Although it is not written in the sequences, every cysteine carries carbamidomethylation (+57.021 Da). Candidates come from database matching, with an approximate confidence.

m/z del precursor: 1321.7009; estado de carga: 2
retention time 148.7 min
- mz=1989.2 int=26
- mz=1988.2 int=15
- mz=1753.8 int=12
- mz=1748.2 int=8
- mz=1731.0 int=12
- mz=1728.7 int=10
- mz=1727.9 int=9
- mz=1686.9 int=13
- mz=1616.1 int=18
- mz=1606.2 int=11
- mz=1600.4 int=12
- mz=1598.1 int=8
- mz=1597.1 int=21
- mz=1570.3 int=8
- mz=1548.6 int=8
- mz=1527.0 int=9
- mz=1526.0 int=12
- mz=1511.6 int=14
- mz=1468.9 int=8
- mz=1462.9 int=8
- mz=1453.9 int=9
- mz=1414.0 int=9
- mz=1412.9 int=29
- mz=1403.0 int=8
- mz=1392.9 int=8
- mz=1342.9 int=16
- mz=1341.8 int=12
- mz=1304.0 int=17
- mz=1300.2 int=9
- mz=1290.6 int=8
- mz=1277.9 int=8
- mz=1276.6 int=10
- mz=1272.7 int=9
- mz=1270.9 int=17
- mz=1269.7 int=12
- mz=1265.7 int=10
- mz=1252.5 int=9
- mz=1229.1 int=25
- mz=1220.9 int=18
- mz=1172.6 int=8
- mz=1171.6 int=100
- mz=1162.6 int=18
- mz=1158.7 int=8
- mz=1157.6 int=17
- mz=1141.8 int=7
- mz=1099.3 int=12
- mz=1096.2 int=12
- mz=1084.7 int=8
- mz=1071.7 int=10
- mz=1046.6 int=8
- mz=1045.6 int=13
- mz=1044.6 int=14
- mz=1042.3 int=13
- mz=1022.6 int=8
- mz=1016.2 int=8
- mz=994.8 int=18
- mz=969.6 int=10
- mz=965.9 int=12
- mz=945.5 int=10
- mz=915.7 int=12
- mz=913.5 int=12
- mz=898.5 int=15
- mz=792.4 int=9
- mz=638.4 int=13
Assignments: b7-17 = 638.4 | b9-17 or y9-17 = 898.5 | y9 = 915.7 | y19^2+ = 994.8 | y10 = 1044.6 | y11 = 1157.6 | y11 M+1 = 1158.7 | y12 = 1270.9 | y13 = 1341.8 | y14 = 1412.9 | y14 M+1 = 1414.0 | y15 = 1526.0 | y15 M+1 = 1527.0 | y16 = 1597.1 | y16 M+1 = 1598.1 | b17 or y17 = 1727.9 | y19 = 1988.2
Candidates, best first:
* SVDPAANPYMALAAILEAGLDGIKNK [0.99]
Theoretical neutral mass: 2641.3785 Da; Bond coverage: 9 of 25; Neutral mass: 2641.387 Da

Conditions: The sample originates from Staphylococcus aureus subsp. aureus str. Newman. Digestion protease: trypsin. MS/MS fragmentation: CID. MS2 resolution: low (0.5 m/z tolerance).